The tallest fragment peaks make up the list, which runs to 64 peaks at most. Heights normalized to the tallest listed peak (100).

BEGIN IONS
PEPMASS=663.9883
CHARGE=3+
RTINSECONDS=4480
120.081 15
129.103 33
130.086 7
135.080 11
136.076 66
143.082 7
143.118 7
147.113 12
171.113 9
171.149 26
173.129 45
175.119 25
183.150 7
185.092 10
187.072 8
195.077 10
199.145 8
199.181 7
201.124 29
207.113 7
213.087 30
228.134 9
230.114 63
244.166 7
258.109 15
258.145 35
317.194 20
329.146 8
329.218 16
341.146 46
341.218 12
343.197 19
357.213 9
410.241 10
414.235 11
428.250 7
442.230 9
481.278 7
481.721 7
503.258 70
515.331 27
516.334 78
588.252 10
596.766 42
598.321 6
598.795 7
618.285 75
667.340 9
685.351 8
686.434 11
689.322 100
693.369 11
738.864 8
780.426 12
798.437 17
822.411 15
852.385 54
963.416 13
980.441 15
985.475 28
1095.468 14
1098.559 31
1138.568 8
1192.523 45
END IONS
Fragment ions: 175.119 is y1 +R | 317.194 is y3 +AA | 503.258 is y5 +GE | 618.285 is y6 +D | 689.322 is y7 +A | 852.385 is y8 +Y | 980.441 is y9 +Q | 1095.468 is y10 +D | 1192.523 is y11 +P | 596.766 is y11^2+ | 201.124 is b2 +SL | 258.145 is b3 +G | 357.213 is b4 +V | 428.250 is b5 +A | 685.351 is b8 +AEG | 798.437 is b9 +L | 1138.568 is b12 +PDQ | 963.416 is y9-NH3 | 481.721 is y9-H2O^2+ | 588.252 is y11-NH3^2+ | 410.241 is b5-H2O | 481.278 is b6-H2O | 667.340 is b8-H2O | 780.426 is b9-H2O | 173.129 is a2 | 329.218 is a4 | 143.082 is int AA | 143.118 is int LG-CO | 171.113 is int LG | 185.092 is int PD-CO | 187.072 is int EG | 213.087 is int PD | 228.134 is int GVA | 258.109 is int AEG | 329.146 is int AAEG | 341.146 is int PDQ | 341.218 is int LGVA | 136.076 is imm Y
Peptide call: SLGVAAEGLPDQYADGEAAR
Estimated confidence: almost certain
Mods: none
Formula: C84H132N24O32
Monoisotopic mass: 1988.9439 Da
Precursor error: -0.4 ppm
Explained intensity: 66%
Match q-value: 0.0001
From protein: Glycine N-methyltransferase (GNMT, Q14749)
Position in protein: 10-29

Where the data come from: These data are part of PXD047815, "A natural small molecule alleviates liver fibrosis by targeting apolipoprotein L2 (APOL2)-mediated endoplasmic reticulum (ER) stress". Source species: Homo sapiens. Sample details: strain: LX-2; material: cell lysate; treatment: TGF-β1. Proteolysis: trypsin. How were the spectra acquired? On Q Exactive, using HCD.